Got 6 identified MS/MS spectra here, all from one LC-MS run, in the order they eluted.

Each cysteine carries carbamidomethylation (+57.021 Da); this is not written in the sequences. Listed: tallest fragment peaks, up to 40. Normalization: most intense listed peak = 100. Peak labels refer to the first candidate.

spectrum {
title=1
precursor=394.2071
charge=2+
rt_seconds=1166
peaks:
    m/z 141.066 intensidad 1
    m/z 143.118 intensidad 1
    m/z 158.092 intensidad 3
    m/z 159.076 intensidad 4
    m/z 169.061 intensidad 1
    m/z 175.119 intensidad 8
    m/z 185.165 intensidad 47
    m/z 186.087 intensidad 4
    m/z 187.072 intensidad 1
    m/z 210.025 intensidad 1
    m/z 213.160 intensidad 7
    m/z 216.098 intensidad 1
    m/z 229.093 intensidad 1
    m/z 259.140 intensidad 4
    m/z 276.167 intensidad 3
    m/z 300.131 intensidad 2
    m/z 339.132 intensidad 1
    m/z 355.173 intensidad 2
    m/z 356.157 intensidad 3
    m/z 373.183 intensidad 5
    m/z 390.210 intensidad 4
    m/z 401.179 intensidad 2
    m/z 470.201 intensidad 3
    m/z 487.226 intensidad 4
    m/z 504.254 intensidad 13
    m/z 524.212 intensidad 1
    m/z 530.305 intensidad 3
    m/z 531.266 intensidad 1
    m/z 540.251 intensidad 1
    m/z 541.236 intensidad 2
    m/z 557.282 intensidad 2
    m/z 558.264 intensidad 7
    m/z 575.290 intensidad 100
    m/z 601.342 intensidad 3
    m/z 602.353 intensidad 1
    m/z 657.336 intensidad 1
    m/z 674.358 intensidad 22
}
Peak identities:
175.119,y1+
530.305,y5+
601.342,y6+
187.072,b2+
158.092,y1-NH3+
169.061,b2-H2O+
159.076,a2+
Plausible peptides:
#1 DAAGQVAR, 90%
Modifications: none | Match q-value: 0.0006 | Order not shown by the fragments: D1-A2, G4-A7
Looks chimeric with: LVANNTR, charge 2, m/z 394.22; its peaks: b2+ 213.160, y2+ 276.167, y3+ 390.210, y4+ 504.254, y5+ 575.290, y6+ 674.358

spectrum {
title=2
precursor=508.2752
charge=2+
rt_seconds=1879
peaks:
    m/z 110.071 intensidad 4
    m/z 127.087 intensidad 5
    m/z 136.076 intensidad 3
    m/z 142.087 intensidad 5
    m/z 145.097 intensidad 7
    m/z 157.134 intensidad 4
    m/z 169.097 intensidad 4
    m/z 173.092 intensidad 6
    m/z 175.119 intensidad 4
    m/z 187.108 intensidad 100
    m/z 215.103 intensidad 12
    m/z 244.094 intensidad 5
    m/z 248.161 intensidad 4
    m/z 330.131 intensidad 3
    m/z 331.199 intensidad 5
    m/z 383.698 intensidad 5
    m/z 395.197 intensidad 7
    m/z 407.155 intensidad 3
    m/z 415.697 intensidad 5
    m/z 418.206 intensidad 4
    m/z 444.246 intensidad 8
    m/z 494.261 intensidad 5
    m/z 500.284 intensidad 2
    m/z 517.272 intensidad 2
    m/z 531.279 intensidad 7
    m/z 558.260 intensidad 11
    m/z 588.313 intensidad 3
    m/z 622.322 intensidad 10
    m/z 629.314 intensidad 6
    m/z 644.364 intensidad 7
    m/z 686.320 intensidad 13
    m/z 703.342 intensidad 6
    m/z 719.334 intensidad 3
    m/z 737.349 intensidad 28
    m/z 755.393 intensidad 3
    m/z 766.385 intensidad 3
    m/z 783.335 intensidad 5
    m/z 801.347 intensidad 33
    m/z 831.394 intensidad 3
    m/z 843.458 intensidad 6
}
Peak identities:
444.246,y4+
531.279,y5+
644.364,y6+
843.458,y8+
173.092,b2+
755.393,y7-NH3+
145.097,a2+
Plausible peptides:
#1 TAAQLSPAEK, 90%
Modifications: none | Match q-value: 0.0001 | Order not shown by the fragments: T1-A2, A3-Q4, P7-K10
Looks chimeric with: DVDGAYM(ox)TK, charge 2, m/z 508.22; its peaks: b2+ 215.103, y2+ 248.161, b3+ 330.131, y3+ 395.197, y4+ 558.260, y6+ 686.320, y7+ 801.347

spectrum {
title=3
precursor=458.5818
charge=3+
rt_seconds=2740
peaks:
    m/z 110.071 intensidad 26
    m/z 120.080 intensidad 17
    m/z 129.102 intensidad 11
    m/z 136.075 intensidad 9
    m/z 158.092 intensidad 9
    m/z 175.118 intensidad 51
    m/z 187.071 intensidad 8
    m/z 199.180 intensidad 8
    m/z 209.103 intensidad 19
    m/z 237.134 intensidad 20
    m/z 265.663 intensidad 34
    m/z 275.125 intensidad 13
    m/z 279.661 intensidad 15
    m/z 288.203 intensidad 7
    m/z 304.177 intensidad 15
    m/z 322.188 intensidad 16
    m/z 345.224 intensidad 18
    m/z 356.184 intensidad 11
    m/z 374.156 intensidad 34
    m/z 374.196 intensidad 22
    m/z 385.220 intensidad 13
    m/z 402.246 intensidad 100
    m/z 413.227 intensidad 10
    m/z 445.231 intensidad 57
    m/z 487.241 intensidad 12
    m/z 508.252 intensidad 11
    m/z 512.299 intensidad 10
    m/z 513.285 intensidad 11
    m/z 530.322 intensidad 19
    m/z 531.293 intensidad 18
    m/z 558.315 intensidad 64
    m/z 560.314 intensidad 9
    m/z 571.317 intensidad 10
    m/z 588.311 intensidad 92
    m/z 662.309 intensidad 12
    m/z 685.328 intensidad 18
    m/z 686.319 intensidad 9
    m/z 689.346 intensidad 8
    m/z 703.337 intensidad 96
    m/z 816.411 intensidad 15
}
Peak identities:
175.118,y1+
288.203,y2+
345.224,y3+
402.246,y4+
531.293,y5+
588.311,y6+
703.337,y7+
237.134,b2+
374.196,b3+
445.231,b4+
558.315,b5+
279.661,b5++
158.092,y1-NH3+
385.220,y4-NH3+
685.328,y7-H2O+
356.184,b3-H2O+
530.322,a5+
187.071,internal-GE
209.103,internal-HA
275.125,internal-HH
322.188,internal-HAL
110.071,immonium H
Plausible peptides:
#1 VHHALIDGEGGLR, 99%
Modifications: none | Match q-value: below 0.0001 | Order not shown by the fragments: V1-H2

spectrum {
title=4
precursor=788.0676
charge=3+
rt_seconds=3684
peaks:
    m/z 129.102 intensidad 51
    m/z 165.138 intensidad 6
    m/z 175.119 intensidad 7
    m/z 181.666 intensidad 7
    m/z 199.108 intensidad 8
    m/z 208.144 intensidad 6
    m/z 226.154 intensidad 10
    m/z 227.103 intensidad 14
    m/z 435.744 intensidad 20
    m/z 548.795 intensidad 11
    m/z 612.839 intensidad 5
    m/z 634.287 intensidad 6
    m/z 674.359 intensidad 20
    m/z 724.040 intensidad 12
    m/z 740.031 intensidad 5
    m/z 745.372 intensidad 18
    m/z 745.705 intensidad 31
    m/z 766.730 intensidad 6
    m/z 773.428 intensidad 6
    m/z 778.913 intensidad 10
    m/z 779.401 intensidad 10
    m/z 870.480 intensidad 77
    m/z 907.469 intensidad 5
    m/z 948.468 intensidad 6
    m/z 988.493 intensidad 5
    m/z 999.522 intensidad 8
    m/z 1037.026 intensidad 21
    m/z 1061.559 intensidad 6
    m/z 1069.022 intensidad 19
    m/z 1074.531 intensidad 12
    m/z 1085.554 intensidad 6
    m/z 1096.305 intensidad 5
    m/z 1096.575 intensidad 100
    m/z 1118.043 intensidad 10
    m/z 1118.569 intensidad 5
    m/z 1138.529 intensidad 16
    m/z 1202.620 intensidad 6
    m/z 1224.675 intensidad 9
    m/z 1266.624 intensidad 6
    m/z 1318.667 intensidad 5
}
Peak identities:
175.119,y1+
674.359,y7+
773.428,y8+
870.480,y9+
435.744,y9++
999.522,y10+
1096.575,y11+
548.795,y11++
1224.675,y12+
612.839,y12++
1069.022,y20++
745.372,y21+++
226.154,b2+
1138.529,b10+
1266.624,b11+
1037.026,y20-CH4SO++
208.144,b2-H2O+
1074.531,b10-CH4SO+
1202.620,b11-CH4SO+
766.730,precursor-CH4SO+++
199.108,internal-PE-CO
227.103,internal-PE
634.287,internal-PPYFE
745.705,y21+++ M+1
Plausible peptides:
#1 KPPYFEGM(ox)TAKPEPVGNISGAR, 90%
Modifications: oxidation on M8 | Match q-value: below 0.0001 | Order not shown by the fragments: P3-A10, G16-A21

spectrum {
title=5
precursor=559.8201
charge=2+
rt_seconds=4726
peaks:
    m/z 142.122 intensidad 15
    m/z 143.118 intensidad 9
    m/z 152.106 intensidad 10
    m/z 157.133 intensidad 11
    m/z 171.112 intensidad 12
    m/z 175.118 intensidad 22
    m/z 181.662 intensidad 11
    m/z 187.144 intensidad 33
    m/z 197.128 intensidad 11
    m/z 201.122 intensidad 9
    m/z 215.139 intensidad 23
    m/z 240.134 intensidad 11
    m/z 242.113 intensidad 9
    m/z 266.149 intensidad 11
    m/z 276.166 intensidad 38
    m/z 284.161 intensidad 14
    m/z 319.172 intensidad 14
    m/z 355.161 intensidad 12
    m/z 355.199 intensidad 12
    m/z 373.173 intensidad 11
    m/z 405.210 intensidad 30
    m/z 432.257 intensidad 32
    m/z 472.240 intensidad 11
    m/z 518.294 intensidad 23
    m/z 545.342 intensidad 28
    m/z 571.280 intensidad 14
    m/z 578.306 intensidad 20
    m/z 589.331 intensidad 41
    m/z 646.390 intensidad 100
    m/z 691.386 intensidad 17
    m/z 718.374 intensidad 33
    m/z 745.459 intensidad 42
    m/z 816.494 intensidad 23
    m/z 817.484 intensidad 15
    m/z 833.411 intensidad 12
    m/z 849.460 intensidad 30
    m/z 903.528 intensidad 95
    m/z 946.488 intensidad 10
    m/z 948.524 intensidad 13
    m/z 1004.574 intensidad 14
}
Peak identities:
175.118,y1+
578.306,y5+
691.386,y6+
849.460,y8+
948.524,y9+
171.112,b2+
143.118,a2+
Plausible peptides:
#1 VAVSAIAANFR, 90%
Modifications: none | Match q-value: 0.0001 | Order not shown by the fragments: V1-A2, S4-A5, A7-F10
Looks chimeric with: LTSAVTLLSGR, charge 2, m/z 559.33; its peaks: b2+ 215.139, y3+ 319.172, y4+ 432.257, y5+ 545.342, y6+ 646.390, y7+ 745.459, y8+ 816.494, y9+ 903.528, y10+ 1004.574

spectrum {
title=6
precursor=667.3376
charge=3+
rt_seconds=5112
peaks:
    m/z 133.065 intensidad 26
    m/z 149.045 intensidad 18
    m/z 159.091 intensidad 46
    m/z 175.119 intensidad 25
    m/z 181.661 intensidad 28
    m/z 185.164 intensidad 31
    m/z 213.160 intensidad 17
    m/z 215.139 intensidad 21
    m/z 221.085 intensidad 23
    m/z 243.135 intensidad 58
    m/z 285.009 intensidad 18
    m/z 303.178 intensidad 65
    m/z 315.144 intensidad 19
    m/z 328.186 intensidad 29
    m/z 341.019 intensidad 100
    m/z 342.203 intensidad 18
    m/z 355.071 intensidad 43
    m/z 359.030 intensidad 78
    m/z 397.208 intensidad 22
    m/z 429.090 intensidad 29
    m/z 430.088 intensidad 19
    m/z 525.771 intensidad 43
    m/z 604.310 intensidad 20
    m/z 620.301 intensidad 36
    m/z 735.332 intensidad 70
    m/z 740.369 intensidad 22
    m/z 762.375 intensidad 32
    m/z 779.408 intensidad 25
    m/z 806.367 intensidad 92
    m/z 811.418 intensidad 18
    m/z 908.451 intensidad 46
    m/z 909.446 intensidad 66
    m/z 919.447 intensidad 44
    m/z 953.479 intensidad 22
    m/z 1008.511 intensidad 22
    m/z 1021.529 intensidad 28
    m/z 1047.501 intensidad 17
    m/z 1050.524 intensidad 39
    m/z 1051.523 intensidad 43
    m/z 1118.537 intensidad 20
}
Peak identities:
175.119,y1+
303.178,y2+
620.301,y5+
735.332,y6+
806.367,y7+
919.447,y8+
1047.501,y9+
1118.537,y10+
243.135,b2+
342.203,b3+
740.369,b7+
811.418,b8+
953.479,b10+
215.139,a2+
328.186,internal-EVV
Plausible peptides:
#1 LEVVDPSAAAQLADTTDQR, 99%
Modifications: none | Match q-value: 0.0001 | Order not shown by the fragments: L1-E2, V4-S7, T15-D17

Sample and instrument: The origin of the sample is Mycobacterium tuberculosis H37Rv. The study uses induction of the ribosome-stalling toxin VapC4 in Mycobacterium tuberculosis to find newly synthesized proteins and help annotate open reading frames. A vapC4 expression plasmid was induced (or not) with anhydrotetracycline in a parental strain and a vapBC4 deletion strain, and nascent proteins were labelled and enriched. The proteins had been digested by trypsin. Mass spectrometer: Orbitrap Eclipse.